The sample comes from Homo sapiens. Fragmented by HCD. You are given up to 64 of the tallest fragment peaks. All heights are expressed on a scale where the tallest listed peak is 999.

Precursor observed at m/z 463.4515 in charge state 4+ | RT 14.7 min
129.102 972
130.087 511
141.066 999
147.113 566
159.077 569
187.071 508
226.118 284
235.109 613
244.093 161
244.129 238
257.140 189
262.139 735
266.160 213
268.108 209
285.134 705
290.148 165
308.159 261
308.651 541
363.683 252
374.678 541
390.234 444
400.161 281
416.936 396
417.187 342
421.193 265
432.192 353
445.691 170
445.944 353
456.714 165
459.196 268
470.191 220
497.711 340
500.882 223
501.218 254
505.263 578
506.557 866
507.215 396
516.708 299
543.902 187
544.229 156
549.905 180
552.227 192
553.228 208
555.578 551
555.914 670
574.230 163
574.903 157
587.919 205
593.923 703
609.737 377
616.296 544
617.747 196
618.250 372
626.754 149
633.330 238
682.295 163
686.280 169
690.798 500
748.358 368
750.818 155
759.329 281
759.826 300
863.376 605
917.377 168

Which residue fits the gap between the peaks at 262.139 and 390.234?
The spacing comes out at 128.095. That corresponds to lysine (K), residue mass 128.095.

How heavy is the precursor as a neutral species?
The calculation (m/z − 1.00728) × 4 returns 1849.777 Da.

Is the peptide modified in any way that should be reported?
No, there is none to report.

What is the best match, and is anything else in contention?
ADFHKEEMDDQDKDK
Est. probability: 99%

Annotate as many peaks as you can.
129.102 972 y1-H2O
130.087 511 y1-NH3
141.066 999 unassigned
147.113 566 y1
159.077 569 a2
187.071 508 b2
226.118 284 unassigned
235.109 613 unassigned
244.093 161 int. DQ
244.129 238 y2-H2O
257.140 189 int. FH-CO
262.139 735 y2
266.160 213 int. HK
268.108 209 unassigned
285.134 705 int. FH
290.148 165 unassigned
308.159 261 y5-H2O 2+
308.651 541 y5-NH3 2+
363.683 252 unassigned
374.678 541 y6 2+
390.234 444 y3
400.161 281 int. DFH
416.936 396 y13 4+
417.187 342 y13 4+ 13C
421.193 265 unassigned
432.192 353 y7 2+
445.691 170 y14 4+
445.944 353 y14 4+ 13C
456.714 165 unassigned
459.196 268 p-NH3 4+
470.191 220 unassigned
497.711 340 y8 2+
500.882 223 unassigned
501.218 254 unassigned
505.263 578 y4
506.557 866 y12 3+
507.215 396 unassigned
516.708 299 unassigned
543.902 187 unassigned
544.229 156 unassigned
549.905 180 unassigned
552.227 192 b9 2+
553.228 208 y9-H2O 2+
555.578 551 y13 3+
555.914 670 y13 3+ 13C
574.230 163 unassigned
574.903 157 unassigned
587.919 205 unassigned
593.923 703 y14 3+
609.737 377 b10 2+
616.296 544 y5-NH3
617.747 196 y10-H2O 2+
618.250 372 unassigned
626.754 149 y10 2+
633.330 238 unassigned
682.295 163 y11-NH3 2+
686.280 169 unassigned
690.798 500 y11 2+
748.358 368 unassigned
750.818 155 y12-NH3 2+
759.329 281 y12 2+
759.826 300 y12 2+ 13C
863.376 605 y7
917.377 168 unassigned